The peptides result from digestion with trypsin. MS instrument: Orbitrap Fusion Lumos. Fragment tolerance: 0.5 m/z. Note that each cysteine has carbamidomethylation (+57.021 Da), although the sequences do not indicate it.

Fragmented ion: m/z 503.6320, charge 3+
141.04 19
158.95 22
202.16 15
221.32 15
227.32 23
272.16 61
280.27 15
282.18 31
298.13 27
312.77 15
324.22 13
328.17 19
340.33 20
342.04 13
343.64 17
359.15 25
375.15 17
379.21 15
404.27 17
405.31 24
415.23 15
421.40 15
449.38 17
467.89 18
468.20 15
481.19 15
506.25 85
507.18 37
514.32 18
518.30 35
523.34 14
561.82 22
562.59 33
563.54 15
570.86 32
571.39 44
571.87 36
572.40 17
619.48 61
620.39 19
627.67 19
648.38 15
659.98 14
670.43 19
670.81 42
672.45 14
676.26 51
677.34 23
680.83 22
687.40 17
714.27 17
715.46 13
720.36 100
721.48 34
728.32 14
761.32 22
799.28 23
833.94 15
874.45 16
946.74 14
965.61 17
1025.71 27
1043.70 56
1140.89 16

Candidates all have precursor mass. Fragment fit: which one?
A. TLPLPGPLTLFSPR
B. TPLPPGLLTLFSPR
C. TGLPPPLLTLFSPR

C (TGLPPPLLTLFSPR). Looking at matched b and y ions, we get 7 for A, 9 for B and 13 for C.

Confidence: 99%
Fragment matches: {"b2-H2O": 141.04, "b2": 158.95, "y2 or b3": 272.16, "b6 2+": 282.18, "y3": 359.15, "y4": 506.25, "y4 isotope": 507.18, "y10 2+": 570.86, "y12 2+ or b7": 676.26, "y6": 720.36, "y6 isotope": 721.48, "y9": 1043.70}